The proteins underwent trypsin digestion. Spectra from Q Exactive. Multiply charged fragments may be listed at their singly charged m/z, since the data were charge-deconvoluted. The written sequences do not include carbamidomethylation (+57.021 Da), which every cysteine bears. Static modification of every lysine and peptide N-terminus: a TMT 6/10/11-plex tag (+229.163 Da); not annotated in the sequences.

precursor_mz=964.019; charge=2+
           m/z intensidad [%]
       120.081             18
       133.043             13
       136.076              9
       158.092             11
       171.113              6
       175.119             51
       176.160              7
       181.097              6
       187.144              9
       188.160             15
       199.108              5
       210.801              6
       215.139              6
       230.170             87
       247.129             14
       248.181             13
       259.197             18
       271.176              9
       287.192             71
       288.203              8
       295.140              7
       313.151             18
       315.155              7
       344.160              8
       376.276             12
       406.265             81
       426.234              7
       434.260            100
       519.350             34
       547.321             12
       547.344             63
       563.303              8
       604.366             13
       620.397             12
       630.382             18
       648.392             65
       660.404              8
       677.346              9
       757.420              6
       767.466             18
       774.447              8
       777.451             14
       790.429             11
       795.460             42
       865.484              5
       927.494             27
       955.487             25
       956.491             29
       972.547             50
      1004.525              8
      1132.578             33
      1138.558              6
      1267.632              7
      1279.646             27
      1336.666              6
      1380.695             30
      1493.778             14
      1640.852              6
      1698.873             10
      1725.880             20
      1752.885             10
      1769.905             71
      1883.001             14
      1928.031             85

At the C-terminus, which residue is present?
Arginine (R).

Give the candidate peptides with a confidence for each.
* GFLTFCPTNLGTTIR - 99%

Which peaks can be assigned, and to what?
Imm-F = 120.08 | Imm-C(cam) = 133.04 | y1-NH3 = 158.09 | internal LG = 171.11 | y1 = 175.12 | internal PT-H2O = 181.10 | internal LT-CO = 187.14 | internal PT = 199.11 | internal LT = 215.14 | cleaved tag = 230.17 | a1 = 259.20 | y2-NH3 = 271.18 | b1 = 287.19 | y2 = 288.20 | internal PTN-H2O = 295.14 | internal PTN = 313.15 | a2 = 406.27 | internal PTNL = 426.23 | b2 = 434.26 | a3 = 519.35 | y5 = 547.32 | b3 = 547.34 | a4 = 620.40 | b4-H2O = 630.38 | b4 = 648.39 | y6 = 660.40 | y7-NH3 = 757.42 | a5 = 767.47 | y7 = 774.45 | b5-H2O = 777.45 | b5 = 795.46 | a6 = 927.49 | b6 = 955.49 | b6 isotope = 956.49 | y9 = 972.55 | y10 = 1132.58 | b9 = 1267.63 | y11 = 1279.65 | y13 = 1493.78 | y14 = 1640.85

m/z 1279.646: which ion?
The identity of the m/z 1279.646 peak is y11: the last 11 residues (FCPTNLGTTIR), charge 1+.